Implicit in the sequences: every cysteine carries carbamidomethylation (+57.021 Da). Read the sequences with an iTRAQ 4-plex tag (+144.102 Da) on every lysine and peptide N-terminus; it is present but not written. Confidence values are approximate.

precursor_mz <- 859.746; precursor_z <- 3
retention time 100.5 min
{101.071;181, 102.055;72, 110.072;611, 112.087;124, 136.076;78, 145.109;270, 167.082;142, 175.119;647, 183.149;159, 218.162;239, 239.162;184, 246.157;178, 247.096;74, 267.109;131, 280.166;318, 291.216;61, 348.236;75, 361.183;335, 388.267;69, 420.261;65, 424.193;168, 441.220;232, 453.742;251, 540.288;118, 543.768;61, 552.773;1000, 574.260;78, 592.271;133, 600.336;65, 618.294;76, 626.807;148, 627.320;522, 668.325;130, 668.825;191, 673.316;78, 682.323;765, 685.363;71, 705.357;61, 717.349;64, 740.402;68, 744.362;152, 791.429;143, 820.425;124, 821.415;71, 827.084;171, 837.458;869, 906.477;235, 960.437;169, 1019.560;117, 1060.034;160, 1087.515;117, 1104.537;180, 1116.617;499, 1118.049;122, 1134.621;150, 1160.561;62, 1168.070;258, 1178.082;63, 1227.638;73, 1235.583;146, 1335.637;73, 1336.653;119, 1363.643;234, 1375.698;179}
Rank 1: TDSGSLRQDMQPLS(+79.97)PISVHER
Assignment confidence: almost certain
Modifications: phosphorylation on S14
Elemental formula: C101[13C]3H174N32[15N]O39PS
Intensity explained: 73%
Bond coverage: 13 of 20
Protein match: Retinoblastoma-like protein 1 (Rbl1, Q64701)
Protein positions: 627-647
Observed mass: 2576.216 Da
Residues the ladder does not order: S3-S5, R7-D9, P12-S14, H19-E20
Fragment matches:
552.773,b9^2
837.458,y7
682.323,b11^2
175.119,y1
110.072,immonium H
627.320,y5
1116.617,y10-H3PO4
361.183,b2
145.109,intact tag
453.742,y8-H3PO4^2
218.162,a1
906.477,y8-H3PO4
1363.643,b11
441.220,y3
101.071,immonium Q
1104.537,b9
246.157,b1
827.084,prec-H3PO4^3
424.193,y3-NH3
1060.034,y19-H3PO4^2
1235.583,b10
592.271,b5
267.109,internal HE
112.087,immonium R-NH3
820.425,y7-NH3
540.288,y4
1019.560,y9-H3PO4
1087.515,b9-NH3
673.316,b11-H2O^2
574.260,b5-H2O
618.294,b10^2
1335.637,a11
102.055,immonium E
740.402,y6
705.357,b6
543.768,b9-H2O^2

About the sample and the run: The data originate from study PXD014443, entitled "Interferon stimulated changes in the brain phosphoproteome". Organism(s): Mus musculus. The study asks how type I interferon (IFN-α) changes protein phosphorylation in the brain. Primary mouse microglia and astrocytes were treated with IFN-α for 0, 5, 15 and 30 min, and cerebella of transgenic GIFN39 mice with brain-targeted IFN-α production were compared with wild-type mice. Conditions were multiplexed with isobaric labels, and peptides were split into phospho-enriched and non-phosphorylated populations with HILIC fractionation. Recorded for this sample: material: primary astrocytes; extract: singly phosphorylated peptides; fraction: 2. For digestion, trypsin was used. The experiment used Q Exactive as its mass spectrometer.